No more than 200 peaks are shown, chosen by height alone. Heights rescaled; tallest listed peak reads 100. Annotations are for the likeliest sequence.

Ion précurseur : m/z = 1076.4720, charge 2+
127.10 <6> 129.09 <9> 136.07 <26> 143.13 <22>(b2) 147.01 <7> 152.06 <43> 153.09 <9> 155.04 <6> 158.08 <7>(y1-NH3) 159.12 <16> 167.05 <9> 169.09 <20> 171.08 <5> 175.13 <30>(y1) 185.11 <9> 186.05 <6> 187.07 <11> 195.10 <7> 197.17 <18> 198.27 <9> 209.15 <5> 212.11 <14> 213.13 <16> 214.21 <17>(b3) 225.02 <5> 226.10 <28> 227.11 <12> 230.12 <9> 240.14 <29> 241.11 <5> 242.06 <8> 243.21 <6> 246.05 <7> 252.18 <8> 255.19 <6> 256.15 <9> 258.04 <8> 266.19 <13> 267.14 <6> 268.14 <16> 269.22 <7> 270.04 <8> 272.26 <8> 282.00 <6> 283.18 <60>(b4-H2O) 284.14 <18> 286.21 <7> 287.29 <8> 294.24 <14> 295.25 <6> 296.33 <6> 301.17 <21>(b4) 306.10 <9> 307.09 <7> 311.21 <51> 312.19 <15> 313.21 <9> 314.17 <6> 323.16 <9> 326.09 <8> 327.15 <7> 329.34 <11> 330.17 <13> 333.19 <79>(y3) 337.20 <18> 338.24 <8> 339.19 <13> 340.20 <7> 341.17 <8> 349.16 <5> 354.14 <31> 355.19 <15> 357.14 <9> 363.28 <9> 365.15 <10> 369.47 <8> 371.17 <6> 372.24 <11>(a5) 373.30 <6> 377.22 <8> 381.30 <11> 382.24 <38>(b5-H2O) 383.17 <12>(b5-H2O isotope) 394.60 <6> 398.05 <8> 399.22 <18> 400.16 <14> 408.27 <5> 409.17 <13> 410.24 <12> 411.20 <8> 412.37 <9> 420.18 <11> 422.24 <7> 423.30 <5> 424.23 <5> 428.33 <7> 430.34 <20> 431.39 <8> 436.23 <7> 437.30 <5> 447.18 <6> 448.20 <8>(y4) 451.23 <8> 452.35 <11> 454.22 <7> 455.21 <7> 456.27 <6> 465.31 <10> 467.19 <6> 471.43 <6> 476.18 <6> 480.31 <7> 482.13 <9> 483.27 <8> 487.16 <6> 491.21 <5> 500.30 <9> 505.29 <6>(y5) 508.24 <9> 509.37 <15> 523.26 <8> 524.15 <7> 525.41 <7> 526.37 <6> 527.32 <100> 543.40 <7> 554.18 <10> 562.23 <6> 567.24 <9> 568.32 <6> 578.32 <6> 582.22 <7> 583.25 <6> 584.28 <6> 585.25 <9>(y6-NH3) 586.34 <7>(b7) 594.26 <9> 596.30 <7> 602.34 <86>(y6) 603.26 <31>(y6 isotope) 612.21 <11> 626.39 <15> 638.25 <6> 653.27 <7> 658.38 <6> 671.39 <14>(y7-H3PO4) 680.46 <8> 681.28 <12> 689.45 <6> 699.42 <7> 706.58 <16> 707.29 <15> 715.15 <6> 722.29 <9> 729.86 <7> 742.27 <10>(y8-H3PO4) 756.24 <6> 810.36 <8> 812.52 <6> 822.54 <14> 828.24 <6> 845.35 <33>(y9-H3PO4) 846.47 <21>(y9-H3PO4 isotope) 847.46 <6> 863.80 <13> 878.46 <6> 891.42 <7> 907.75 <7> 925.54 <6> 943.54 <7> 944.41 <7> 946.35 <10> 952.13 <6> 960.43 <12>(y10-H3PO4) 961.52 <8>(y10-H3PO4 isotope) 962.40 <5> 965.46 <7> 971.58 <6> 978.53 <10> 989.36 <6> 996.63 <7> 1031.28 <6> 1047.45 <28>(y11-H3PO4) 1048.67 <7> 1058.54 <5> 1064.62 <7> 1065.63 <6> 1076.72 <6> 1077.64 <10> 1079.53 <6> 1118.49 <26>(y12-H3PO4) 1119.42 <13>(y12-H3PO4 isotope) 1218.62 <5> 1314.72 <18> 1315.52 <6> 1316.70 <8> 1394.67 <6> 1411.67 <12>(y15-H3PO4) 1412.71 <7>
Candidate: AAASVVSGPPVASDCAS[Phospho]PGDSAR (prob. 90%); else AAASVVSGPPVAS[Phospho]DCASPGDSAR (prob. 10%)
Molecular formula: C84H139N26O36PS
Error: -0.4 ppm
Intensity explained: 26%
Protein's organism: Mus musculus

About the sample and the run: Organism(s): Mus musculus. Instrument | Orbitrap Fusion Lumos. Low-resolution MS/MS; allow 0.5 m/z on fragment masses.